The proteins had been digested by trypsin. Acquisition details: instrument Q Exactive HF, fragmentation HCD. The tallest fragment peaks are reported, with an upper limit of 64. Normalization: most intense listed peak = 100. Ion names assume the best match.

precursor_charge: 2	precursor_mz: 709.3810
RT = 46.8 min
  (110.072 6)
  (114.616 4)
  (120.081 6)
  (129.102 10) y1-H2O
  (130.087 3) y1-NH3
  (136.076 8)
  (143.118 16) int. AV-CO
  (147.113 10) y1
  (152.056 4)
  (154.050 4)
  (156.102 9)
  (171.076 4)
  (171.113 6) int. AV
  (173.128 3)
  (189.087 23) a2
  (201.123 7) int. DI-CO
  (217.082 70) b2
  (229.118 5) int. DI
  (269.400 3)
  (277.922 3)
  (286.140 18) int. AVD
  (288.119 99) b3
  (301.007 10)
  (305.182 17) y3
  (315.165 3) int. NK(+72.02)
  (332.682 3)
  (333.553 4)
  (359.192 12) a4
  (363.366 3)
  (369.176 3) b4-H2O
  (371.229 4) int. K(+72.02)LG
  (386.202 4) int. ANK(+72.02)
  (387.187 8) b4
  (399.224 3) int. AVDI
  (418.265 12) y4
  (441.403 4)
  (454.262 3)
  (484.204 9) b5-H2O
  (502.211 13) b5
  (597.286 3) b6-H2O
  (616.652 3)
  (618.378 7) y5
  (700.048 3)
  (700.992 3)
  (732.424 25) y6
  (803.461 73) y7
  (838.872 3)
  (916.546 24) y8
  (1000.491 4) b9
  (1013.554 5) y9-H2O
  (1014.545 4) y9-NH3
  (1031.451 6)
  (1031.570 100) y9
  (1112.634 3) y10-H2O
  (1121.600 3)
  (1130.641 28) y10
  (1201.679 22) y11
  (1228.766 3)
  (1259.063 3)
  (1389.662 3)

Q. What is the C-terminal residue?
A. K = lysine.

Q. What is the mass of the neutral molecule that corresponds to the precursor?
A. First m/z − 1.00728, then × 2: 1416.747 Da.

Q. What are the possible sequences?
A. {"SEAVDIANK(+72.02)LGTK": 0.90}

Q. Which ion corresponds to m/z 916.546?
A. At m/z 916.546 the ion is y8, which denotes the last 8 residues (IANKLGTK), charge 1+.

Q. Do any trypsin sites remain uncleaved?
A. Zero missed sites.

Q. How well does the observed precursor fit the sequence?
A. +1.0 ppm, based on a calculated m/z of 709.3803.

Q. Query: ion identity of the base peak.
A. The annotation at m/z 1031.570 is y9, which stands for the last 9 residues (DIANKLGTK), charge 1+.